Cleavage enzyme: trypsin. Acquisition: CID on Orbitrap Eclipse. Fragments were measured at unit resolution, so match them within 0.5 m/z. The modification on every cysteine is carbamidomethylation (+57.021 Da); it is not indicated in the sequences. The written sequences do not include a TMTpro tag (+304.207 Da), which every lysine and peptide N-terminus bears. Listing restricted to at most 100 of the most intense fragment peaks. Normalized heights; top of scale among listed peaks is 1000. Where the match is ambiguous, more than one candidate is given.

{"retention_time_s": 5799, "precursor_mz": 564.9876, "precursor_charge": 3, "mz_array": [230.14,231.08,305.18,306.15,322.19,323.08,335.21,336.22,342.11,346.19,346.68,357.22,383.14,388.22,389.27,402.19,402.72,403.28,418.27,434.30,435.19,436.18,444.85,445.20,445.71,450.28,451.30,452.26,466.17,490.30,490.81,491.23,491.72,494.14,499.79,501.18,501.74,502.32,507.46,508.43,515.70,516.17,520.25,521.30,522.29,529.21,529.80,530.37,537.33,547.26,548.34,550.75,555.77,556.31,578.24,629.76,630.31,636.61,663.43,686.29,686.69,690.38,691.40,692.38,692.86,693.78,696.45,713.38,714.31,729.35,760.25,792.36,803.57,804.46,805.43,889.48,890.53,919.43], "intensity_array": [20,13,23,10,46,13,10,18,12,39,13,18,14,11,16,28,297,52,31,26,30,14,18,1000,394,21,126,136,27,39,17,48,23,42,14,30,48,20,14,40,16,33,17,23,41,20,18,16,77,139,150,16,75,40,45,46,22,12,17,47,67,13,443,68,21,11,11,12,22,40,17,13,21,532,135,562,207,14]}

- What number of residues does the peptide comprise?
  12 residues long.

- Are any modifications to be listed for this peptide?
  Modifications to report: none.

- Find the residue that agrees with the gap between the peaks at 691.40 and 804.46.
  Delta = 113.06; match: leucine or isoleucine (L/I) (residue mass 113.08).

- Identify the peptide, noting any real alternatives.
  - SADLLPEDLIFR - 99%

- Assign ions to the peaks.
  y2-NH3: 305.18
y2: 322.19
b5 2+: 402.72
y3-NH3: 418.27
y7 2+: 445.20
b6 2+: 451.30
y8 2+: 501.74
y4: 548.34
b3: 578.24
b4: 691.40
b4 isotope: 692.38
b5: 804.46
b5 isotope: 805.43
y7: 889.48
y7 isotope: 890.53

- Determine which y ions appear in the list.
  y2, y4, y7 and y8.

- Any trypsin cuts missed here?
  There are none.

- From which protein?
  Glutamate decarboxylase (KY5_7757, A0A291QMW8), residues 292 to 303.